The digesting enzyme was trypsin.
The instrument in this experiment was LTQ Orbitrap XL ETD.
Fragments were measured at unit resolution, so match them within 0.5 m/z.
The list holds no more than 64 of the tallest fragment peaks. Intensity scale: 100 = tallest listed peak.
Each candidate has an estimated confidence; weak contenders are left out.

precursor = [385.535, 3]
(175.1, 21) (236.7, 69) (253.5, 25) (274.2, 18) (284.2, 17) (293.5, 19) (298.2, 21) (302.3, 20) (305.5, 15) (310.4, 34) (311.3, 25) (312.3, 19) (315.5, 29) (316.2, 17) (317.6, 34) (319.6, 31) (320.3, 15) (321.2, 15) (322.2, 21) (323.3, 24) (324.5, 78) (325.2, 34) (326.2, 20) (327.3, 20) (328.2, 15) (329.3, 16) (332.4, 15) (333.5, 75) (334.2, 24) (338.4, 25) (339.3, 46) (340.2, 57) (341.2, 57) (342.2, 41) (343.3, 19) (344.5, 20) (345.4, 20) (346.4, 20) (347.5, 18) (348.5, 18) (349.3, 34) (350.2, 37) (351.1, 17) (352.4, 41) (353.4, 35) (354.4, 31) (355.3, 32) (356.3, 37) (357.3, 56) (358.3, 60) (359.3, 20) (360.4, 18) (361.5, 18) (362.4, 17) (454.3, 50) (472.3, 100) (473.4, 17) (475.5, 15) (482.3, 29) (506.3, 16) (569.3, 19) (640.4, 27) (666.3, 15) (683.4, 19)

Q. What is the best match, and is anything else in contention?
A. SVHGTSNPTVR
Chance of being right: 99%
Alternatives: none

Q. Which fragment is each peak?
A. 472.3 y4, 482.3 b5, 175.1 y1, 569.3 b6, 683.4 b7, 274.2 y2, 473.4 y4 13C